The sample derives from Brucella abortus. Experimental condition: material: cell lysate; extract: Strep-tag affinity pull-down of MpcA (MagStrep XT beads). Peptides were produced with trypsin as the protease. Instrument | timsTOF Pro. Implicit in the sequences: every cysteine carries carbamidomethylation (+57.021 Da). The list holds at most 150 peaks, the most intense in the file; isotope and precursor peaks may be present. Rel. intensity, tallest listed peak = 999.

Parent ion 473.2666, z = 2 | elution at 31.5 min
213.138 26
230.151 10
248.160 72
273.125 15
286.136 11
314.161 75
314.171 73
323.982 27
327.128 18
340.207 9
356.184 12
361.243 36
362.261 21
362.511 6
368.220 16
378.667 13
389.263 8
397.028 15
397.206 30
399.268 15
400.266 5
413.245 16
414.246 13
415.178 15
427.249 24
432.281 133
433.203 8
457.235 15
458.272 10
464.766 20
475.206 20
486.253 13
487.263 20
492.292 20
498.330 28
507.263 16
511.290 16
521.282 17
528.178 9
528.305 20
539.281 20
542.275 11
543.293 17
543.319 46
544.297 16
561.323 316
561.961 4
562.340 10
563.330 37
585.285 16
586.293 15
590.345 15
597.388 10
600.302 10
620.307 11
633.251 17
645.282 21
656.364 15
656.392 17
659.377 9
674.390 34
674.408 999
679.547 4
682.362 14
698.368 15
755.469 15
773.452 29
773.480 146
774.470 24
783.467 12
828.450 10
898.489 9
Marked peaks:
- 248.160: y2 +TK
- 361.243: y3 +I
- 432.281: y4 +A
- 561.323: y5 +E
- 674.408: y6 +L
- 773.480: y7 +V
- 585.285: b6
- 698.368: b7 +I
- 230.151: y2-H2O
- 543.319: y5-H2O
- 656.392: y6-H2O
- 755.469: y7-H2O
- 314.171: LEA internal
Shortlist:
1) GDVLEAITK	very strong
Modified residues: none
Formula: C41H72N10O15
Calculated mass: 944.5179 Da
Matched intensity: 66%
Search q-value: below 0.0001
Protein: Dihydrolipoyllysine-residue succinyltransferase component of 2-oxoglutarate dehydrogenase complex (sucB, Q57AX6)
Organism: Brucella abortus
Precursor neutral mass: 944.519 Da